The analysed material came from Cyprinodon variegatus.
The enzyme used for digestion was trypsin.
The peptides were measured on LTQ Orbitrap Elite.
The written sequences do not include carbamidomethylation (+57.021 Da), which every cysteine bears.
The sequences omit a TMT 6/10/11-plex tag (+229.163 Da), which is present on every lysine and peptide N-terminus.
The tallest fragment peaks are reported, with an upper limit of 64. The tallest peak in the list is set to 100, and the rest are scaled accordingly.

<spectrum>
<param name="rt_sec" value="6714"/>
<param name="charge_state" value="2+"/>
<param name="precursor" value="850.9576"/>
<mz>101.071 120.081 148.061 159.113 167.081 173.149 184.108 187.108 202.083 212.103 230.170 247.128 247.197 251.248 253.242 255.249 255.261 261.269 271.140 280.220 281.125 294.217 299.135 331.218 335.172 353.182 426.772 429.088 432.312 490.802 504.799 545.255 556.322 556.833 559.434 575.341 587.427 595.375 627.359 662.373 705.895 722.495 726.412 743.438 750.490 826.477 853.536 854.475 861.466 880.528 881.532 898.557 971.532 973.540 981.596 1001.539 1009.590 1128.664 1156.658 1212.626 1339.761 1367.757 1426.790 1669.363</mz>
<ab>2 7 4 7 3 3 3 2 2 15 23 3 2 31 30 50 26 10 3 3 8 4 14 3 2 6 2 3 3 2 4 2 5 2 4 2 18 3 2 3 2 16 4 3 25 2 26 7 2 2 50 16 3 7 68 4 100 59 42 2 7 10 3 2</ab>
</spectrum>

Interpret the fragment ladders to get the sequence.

Neutral mass 1699.901 Da (precursor m/z 850.9576, 2+).

With water plus a proton (19.018) as the starting point, the y ladder from the C-terminus reads:
y1 148.061: +129.043 = E
y2 247.128: +99.067 = V
y 545.255: +298.127 = a stretch of undetermined residues
Interval from the last y ion to the full peptide (MH+): 1155.65 = a stretch of undetermined residues

We read the b series from the N-terminus, starting from a proton (1.007):
b1 587.427: +586.420 = K(+229.16) with the terminal +229.16
b2 750.490: +163.063 = Y
b3 881.532: +131.042 = M
b4 1009.590: +128.058 = Q
b5 1156.658: +147.068 = F
b7 1367.757: +211.099 = a mass that would fit N + P
What remains between the final b ion and the whole peptide (MH+, less water)? 315.14 = a mass that would fit E + W

b 1367.757 plus y 247.128 differs from the neutral mass plus two protons by 87.03 = S

Together the steps give KYMQF<gap 211.099>SVE, with each open stretch written as its mass.

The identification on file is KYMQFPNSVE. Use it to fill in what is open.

The gap of 211.099 is PN, calculated 211.096.
Whole peptide: calculated 1699.901 Da, measured 1699.901.

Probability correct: 99%
Explained peaks: {"Q immonium": 101.07, "F immonium": 120.08, "y1": 148.06, "whole tag": 230.17, "y2": 247.13, "PNS-H2O internal": 281.13, "PNS internal": 299.14, "y5": 545.26, "a1": 559.43, "b1": 587.43, "b6++": 627.36, "a2": 722.50, "b2": 750.49, "a3": 853.54, "b3": 881.53, "a4": 981.60, "b4": 1009.59, "a5": 1128.66, "b5": 1156.66, "a7": 1339.76, "b7": 1367.76}